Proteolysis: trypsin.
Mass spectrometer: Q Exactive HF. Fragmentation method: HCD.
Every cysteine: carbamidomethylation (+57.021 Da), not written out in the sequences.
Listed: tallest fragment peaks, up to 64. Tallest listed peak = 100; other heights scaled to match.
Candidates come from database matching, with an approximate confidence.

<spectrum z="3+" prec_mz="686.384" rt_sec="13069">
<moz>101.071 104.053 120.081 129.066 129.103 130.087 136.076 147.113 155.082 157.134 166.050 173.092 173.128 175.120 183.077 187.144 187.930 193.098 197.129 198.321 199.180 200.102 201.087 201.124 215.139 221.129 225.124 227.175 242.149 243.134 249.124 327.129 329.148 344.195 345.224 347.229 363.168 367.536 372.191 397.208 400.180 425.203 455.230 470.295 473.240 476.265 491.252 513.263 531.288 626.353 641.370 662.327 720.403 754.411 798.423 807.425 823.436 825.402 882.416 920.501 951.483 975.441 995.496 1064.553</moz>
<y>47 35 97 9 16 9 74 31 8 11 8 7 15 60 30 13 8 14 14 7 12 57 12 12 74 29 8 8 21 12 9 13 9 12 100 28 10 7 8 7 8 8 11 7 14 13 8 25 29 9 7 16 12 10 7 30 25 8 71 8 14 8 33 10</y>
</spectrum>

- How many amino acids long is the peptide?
  A total of 19 residues.

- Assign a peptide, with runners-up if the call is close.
  AQEALLQLAQALSLMETVK (confidence 99%)

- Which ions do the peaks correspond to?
  - 200.102: b2
- 101.071: immonium Q
- 104.053: immonium M
- 147.113: y1
- 183.077: b2-NH3
- 807.425: y7
- 347.229: y3
- 513.263: b5
- 129.103: y1-H2O
- 476.265: y4
- 720.403: y6
- 754.411: b7
- 626.353: b6
- 130.087: y1-NH3
- 329.148: b3
- 920.501: y8
- 400.180: b4

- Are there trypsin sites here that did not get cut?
  None present.